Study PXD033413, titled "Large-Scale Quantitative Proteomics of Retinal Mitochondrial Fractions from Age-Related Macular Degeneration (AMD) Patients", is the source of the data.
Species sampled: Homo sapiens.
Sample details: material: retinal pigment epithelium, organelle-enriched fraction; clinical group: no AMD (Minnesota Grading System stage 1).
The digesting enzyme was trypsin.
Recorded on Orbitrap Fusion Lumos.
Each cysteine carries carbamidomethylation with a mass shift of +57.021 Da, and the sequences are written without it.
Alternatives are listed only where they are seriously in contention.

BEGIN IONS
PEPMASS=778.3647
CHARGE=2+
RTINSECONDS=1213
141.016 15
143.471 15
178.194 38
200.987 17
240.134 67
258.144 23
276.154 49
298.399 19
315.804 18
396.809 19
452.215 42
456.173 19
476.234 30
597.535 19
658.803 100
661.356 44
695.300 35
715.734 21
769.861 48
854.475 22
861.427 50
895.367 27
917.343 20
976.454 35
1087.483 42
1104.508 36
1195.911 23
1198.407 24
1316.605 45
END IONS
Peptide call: (-18.01)-EKPDQDAEGKAEEK - moderate, 75%
Ion assignments: 240.13 [b2], 258.14 [y2-H2O], 276.15 [y2], 452.22 [b4], 456.17 [int PDQD], 476.23 [y4], 658.80 [y12++], 661.36 [y6], 695.30 [b6], 769.86 [prec-NH3++], 861.43 [y8], 895.37 [b8], 976.45 [y9], 1087.48 [y10-NH3], 1104.51 [y10], 1316.61 [y12]